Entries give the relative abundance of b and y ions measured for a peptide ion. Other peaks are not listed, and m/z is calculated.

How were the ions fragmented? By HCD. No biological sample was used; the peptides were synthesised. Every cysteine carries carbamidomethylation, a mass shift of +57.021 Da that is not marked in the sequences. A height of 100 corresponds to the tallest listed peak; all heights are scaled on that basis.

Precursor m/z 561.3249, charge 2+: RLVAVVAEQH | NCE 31
-----
moz:156.077; intensity:100; assignment:y1
moz:284.135; intensity:12; assignment:y2
moz:319.721; intensity:3; assignment:b6++
moz:355.240; intensity:6; assignment:b7++
moz:369.261; intensity:2; assignment:b3
moz:413.178; intensity:5; assignment:y3
moz:419.761; intensity:3; assignment:b8++
moz:440.298; intensity:2; assignment:b4
moz:484.215; intensity:9; assignment:y4
moz:539.366; intensity:12; assignment:b5
moz:583.283; intensity:6; assignment:y5
moz:638.435; intensity:20; assignment:b6
moz:709.472; intensity:16; assignment:b7
moz:753.389; intensity:1; assignment:y7
moz:838.515; intensity:44; assignment:b8
moz:966.573; intensity:52; assignment:b9
-----

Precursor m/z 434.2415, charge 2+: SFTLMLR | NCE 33
-----
moz:175.119; intensity:34; assignment:y1
moz:235.108; intensity:17; assignment:b2
moz:288.203; intensity:12; assignment:y2
moz:336.155; intensity:4; assignment:b3
moz:419.243; intensity:42; assignment:y3
moz:532.328; intensity:35; assignment:y4
moz:633.375; intensity:100; assignment:y5
moz:780.444; intensity:2; assignment:y6
-----

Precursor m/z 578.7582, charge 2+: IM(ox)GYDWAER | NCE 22
-----
moz:175.119; intensity:4; assignment:y1
moz:261.127; intensity:35; assignment:b2
moz:304.162; intensity:3; assignment:y2
moz:318.148; intensity:6; assignment:b3
moz:375.199; intensity:6; assignment:y3
moz:481.212; intensity:4; assignment:b4
moz:522.216; intensity:39; assignment:y8++
moz:561.278; intensity:12; assignment:y4
moz:596.238; intensity:6; assignment:b5
moz:676.305; intensity:15; assignment:y5
moz:839.368; intensity:6; assignment:y6
moz:853.355; intensity:1; assignment:b7
moz:896.390; intensity:100; assignment:y7
moz:1043.425; intensity:12; assignment:y8
-----

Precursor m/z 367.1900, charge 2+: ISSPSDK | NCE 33
-----
moz:147.113; intensity:8; assignment:y1
moz:201.123; intensity:9; assignment:b2
moz:262.140; intensity:2; assignment:y2
moz:349.172; intensity:2; assignment:y3
moz:620.289; intensity:100; assignment:y6
-----